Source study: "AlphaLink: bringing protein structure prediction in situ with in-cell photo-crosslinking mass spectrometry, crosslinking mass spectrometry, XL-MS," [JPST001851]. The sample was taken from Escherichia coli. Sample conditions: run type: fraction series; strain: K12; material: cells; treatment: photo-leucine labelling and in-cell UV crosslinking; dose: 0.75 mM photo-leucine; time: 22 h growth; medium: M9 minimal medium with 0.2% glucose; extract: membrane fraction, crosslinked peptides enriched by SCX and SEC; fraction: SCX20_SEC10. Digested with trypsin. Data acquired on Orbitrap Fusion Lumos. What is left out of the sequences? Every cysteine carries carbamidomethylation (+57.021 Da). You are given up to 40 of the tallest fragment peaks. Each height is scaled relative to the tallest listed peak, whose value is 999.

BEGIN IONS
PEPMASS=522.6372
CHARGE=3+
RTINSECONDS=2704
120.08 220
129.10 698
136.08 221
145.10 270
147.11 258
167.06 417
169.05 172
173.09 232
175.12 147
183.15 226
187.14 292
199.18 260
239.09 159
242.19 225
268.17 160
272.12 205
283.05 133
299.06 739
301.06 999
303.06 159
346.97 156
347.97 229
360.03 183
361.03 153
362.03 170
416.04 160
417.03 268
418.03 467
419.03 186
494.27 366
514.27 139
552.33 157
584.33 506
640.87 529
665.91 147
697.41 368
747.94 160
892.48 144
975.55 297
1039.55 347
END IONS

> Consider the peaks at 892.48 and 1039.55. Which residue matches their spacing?
The spacing of 147.07 matches phenylalanine (F), whose residue mass is 147.07.

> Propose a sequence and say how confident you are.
{"ATILKFDLEM[Oxidation]LKK": 0.99}

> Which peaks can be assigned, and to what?
120.08 (imm F), 129.10 (y1-H2O), 145.10 (a2), 147.11 (y1), 173.09 (b2), 268.17 (y4++), 552.33 (y9-CH4SO++), 584.33 (y9++), 640.87 (y10++), 697.41 (y11++), 747.94 (y12++), 892.48 (y7), 975.55 (y8-CH4SO), 1039.55 (y8)

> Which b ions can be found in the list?
b2.

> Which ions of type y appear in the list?
y1, y4, y7, y8, y9, y10, y11 and y12.

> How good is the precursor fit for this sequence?
Referenced to the computed m/z of 522.6372, the error is -0.1 ppm.

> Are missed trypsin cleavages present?
missed=2; after K5 and K12.